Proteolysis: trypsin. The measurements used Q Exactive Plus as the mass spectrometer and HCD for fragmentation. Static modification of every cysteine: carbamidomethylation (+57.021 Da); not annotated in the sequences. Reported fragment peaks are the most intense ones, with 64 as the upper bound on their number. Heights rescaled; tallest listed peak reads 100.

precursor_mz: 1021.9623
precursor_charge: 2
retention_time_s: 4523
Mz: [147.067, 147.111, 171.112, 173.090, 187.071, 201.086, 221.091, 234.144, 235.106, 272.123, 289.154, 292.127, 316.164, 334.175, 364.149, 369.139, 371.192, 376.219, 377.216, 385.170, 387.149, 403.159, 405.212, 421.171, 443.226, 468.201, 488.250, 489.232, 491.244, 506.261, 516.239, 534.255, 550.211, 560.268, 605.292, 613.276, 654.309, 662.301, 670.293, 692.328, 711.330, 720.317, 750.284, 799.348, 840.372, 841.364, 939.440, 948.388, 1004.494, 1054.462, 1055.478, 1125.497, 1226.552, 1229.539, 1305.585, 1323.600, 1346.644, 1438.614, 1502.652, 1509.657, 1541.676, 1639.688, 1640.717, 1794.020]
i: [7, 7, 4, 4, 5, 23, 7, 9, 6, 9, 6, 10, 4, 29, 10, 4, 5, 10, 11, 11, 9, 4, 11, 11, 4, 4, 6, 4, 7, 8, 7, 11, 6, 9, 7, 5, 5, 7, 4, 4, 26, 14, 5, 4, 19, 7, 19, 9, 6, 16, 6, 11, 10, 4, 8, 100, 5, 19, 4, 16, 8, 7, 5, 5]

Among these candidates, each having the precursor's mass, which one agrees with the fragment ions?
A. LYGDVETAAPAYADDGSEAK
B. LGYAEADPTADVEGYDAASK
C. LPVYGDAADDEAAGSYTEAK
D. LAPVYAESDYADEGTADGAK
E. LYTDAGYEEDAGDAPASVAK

The peptide is LGYAEADPTADVEGYDAASK (B). b and y ions matched to peaks: 3 for A, 21 for B, 1 for C, 1 for D and 2 for E.

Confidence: 99%
Marked peaks: 147.111 y1 | 171.112 b2 | 173.090 internal TA | 187.071 internal AD | 201.086 internal AE | 221.091 internal GY | 234.144 y2 | 235.106 internal YA | 272.123 internal AEA | 292.127 internal GYA | 316.164 b3-H2O | 334.175 b3 | 364.149 internal YAE | 376.219 y4 | 377.216 a4 | 385.170 internal ADPT | 387.149 internal AEAD | 405.212 b4 | 421.171 internal GYAE | 491.244 y5 | 506.261 a5 | 516.239 b5-H2O | 534.255 b5 | 605.292 b6 | 654.309 y6 | 662.301 y13++ | 692.328 a7 | 711.330 y7 | 720.317 b7 | 799.348 b8-H2O | 840.372 y8 | 939.440 y9 | 1054.462 y10 | 1125.497 y11 | 1226.552 y12 | 1305.585 y13-H2O | 1323.600 y13 | 1438.614 y14 | 1509.657 y15